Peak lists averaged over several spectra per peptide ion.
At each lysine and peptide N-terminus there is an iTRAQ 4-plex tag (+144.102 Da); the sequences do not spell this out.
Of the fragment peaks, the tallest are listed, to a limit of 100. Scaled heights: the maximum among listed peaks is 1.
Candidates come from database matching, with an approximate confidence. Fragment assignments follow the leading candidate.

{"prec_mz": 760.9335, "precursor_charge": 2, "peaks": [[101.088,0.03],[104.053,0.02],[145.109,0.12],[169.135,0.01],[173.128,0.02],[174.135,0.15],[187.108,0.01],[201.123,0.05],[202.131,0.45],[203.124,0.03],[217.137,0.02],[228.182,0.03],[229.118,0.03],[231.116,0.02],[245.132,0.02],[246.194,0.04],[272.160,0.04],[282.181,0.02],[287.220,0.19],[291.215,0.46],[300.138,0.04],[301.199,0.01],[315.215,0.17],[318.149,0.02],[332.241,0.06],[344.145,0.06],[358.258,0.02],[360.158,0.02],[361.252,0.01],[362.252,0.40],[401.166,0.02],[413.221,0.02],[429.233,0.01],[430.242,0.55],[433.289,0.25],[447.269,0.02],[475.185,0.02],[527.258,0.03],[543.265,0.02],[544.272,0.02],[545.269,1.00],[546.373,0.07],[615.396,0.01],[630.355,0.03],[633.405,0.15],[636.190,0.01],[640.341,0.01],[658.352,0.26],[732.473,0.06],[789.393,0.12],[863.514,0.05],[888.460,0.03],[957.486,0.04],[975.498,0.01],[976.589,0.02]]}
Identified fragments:
| m/z | ion |
|---|---|
| 291.215 | y1 |
| 362.252 | y2 |
| 433.289 | y3 |
| 546.373 | y4 |
| 633.405 | y5 |
| 732.473 | y6 |
| 863.514 | y7 |
| 202.131 | b1 |
| 315.215 | b2 |
| 430.242 | b3 |
| 545.269 | b4 |
| 658.352 | b5 |
| 789.393 | b6 |
| 888.460 | b7 |
| 975.498 | b8 |
| 615.396 | y5-H2O |
| 527.258 | b4-H2O |
| 640.341 | b5-H2O |
| 957.486 | b8-H2O |
| 174.135 | a1 |
| 287.220 | a2 |
| 630.355 | a5 |
| 173.128 | SL-CO internal |
| 187.108 | VS internal |
| 201.123 | SL internal |
| 203.124 | MV-CO internal |
| 217.137 | IM-CO internal |
| 229.118 | ID internal |
| 231.116 | MV internal |
| 245.132 | IM internal |
| 272.160 | SLA internal |
| 300.138 | MVS-H2O internal |
| 318.149 | MVS internal |
| 344.145 | IDD internal |
| 360.158 | DIM internal |
| 475.185 | DDIM internal |
| 104.053 | imm M |
| 145.109 | whole tag |
Candidate: GIDDIMVSLAAK
Probability: 99%
Mods: only the fixed ones
Chemical formula: C61[13C]6H117N15[15N]2O20S
Theoretical neutral mass: 1519.8524 Da
Matched intensity: 93%
Cleavages seen: 11 of 11
Protein match: Ferredoxin--NADP reductase, leaf isozyme 1, chloroplastic (LFNR1, Q9FKW6)
Protein positions: 326-337
Organism: Arabidopsis thaliana
Order not fixed by the main ion series: none

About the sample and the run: Taxonomy: Arabidopsis thaliana. Fragment ions were generated by HCD.